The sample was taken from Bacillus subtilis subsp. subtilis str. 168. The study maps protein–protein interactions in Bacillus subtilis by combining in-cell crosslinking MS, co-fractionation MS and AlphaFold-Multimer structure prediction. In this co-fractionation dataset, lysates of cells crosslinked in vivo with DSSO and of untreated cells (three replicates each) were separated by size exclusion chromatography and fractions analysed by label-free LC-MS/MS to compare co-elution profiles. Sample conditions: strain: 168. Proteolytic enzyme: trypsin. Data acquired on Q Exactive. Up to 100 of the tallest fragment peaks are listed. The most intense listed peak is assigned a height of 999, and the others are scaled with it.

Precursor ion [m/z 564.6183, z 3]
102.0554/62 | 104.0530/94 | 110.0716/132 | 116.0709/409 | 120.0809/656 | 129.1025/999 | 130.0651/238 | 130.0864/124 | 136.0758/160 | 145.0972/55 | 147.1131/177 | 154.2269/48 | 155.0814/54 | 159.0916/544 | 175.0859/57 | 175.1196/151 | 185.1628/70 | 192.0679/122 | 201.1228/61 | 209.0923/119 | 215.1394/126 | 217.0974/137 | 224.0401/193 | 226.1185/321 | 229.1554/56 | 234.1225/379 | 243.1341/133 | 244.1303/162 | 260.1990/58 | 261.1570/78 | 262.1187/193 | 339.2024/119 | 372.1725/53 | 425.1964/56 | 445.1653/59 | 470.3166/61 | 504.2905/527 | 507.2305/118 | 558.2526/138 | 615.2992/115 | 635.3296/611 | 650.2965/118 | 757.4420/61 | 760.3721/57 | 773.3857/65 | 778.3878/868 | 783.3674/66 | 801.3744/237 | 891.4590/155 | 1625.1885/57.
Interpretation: DKLEEWIE[Methyl]MSNRK
Confidence: 90%
Mods: methylation on E8
Chemical formula: C73H118N20O24S
Mass error: -1.1 ppm
Bond coverage: 7 of 12
From protein: General stress protein 13 (yugI, P80870)
Organism: Bacillus subtilis
Order not shown by the fragments: D1-K2, L3-E5, S10-R12
Ion assignments:
102.0554 imm. E
104.0530 imm. M
129.1025 y1-H2O
130.0864 y1-NH3
147.1131 y1
159.0916 imm. W
215.1394 int LE-CO
226.1185 b2-H2O
243.1341 int LE
244.1303 b2
339.2024 b3-H2O
504.2905 y4
558.2526 int LEEW
615.2992 b5
635.3296 y5
760.3721 y6-H2O
773.3857 a6
778.3878 y6
783.3674 b6-H2O
801.3744 b6